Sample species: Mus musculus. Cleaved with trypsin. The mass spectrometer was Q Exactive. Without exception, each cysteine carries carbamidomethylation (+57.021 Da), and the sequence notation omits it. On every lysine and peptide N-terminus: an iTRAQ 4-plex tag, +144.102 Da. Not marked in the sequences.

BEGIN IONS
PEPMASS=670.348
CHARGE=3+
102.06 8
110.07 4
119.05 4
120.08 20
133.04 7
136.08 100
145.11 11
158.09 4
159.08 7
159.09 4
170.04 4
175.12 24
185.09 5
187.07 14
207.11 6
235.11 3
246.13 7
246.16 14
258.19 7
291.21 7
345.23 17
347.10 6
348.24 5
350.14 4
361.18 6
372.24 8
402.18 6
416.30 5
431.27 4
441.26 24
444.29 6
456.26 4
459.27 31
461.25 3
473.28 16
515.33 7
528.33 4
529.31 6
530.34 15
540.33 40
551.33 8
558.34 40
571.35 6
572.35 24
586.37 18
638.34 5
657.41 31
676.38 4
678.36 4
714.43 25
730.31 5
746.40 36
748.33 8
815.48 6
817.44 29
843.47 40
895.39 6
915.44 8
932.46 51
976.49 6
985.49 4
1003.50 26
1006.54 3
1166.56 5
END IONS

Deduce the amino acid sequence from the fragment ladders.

The precursor ion at m/z 670.348 carries charge 3+, so its neutral mass is 2008.022 Da.

The y-ion series, read from the C-terminus, with a start of 19.018 (water plus a proton):
y1 175.12: +156.10 = R
y2 246.16: +71.04 = A
y3 345.23: +99.07 = V
y4 473.28: +128.05 = Q
y5 586.37: +113.09 = L/I
y6 746.40: +160.03 = C(+57.02)
y7 817.44: +71.04 = A
y8 932.46: +115.02 = a gap consistent with D
y9 1003.50: +71.04 = A
y10 1166.56: +163.06 = Y
Going from the last y ion to the whole peptide (MH+): 842.47 = residues not identified by this step

b fragments, read from the N-terminus, starting with one proton (1.007):
b1 258.19: +257.18 = L/I with the terminal +144.10
b2 372.24: +114.05 = N
b3 459.27: +87.03 = S
b4 558.34: +99.07 = V
b5 657.41: +99.07 = V
b6 714.43: +57.02 = G
b7 843.47: +129.04 = E
b8 1006.54: +163.07 = Y

From these steps alone: LNSVVGEYA[115.02 Da]ACLQVAR. Any L could be I.

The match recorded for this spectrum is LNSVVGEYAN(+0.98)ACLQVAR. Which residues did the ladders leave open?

- N(+0.98): calculated 115.027, observed 115.02
The whole peptide comes to 2008.017 Da, against 2008.022 measured.

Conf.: high, 99%
Annotation: 136.08 = imm Y; 932.46 = y8; 540.33 = b4-H2O; 843.47 = b7; 558.34 = b4; 746.40 = y6; 459.27 = b3; 657.41 = b5; 817.44 = y7; 1003.50 = y9; 714.43 = b6; 175.12 = y1; 441.26 = b3-H2O; 586.37 = y5; 345.23 = y3; 473.28 = y4; 530.34 = a4; 187.07 = internal GE; 246.16 = y2; 145.11 = tag ion; 372.24 = b2; 102.06 = imm E; 915.44 = y8-NH3; 159.08 = internal GE-CO; 258.19 = b1; 133.04 = imm C(cam); 402.18 = internal CLQ; 815.48 = a7; 207.11 = internal YA-CO; 347.10 = internal N(+0.98)AC; 1166.56 = y10; 456.26 = y4-NH3; 431.27 = a3; 350.14 = internal GEY; 158.09 = y1-NH3; 235.11 = internal YA; 1006.54 = b8